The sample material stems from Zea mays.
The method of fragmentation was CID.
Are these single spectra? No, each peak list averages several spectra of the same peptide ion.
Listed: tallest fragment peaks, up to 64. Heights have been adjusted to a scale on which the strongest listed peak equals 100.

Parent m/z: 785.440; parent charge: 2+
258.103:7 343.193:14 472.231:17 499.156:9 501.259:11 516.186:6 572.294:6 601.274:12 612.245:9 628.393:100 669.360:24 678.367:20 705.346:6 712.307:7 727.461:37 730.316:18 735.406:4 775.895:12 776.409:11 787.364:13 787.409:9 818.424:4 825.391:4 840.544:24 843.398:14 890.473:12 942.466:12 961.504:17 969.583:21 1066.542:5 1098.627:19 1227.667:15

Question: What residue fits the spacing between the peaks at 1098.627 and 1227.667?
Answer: Difference 129.040, in line with glutamate (E) (residue mass 129.043).

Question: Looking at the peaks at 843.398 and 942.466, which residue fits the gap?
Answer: For a gap of 99.068, the match is valine (V), with residue mass 99.068.

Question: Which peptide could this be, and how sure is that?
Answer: TLQEEELVPSALLK - 99%

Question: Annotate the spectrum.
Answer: 258.103 [internal-QE] | 343.193 [b3] | 472.231 [b4] | 516.186 [internal-QEEE] | 601.274 [b5] | 628.393 [y6] | 669.360 [y12-H2O++] | 678.367 [y12++] | 712.307 [b6-H2O] | 727.461 [y7] | 730.316 [b6] | 825.391 [b7-H2O] | 840.544 [y8] | 843.398 [b7] | 942.466 [b8] | 969.583 [y9] | 1098.627 [y10] | 1227.667 [y11]

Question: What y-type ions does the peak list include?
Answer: y6, y7, y8, y9, y10, y11 and y12.

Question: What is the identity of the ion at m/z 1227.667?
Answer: The signal at m/z 1227.667 corresponds to y11, namely the last 11 residues (EEELVPSALLK), charge 1+.

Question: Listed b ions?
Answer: b3, b4, b5, b6, b7 and b8.

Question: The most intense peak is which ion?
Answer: The annotation at m/z 628.393 is y6, which stands for the last 6 residues (PSALLK), charge 1+.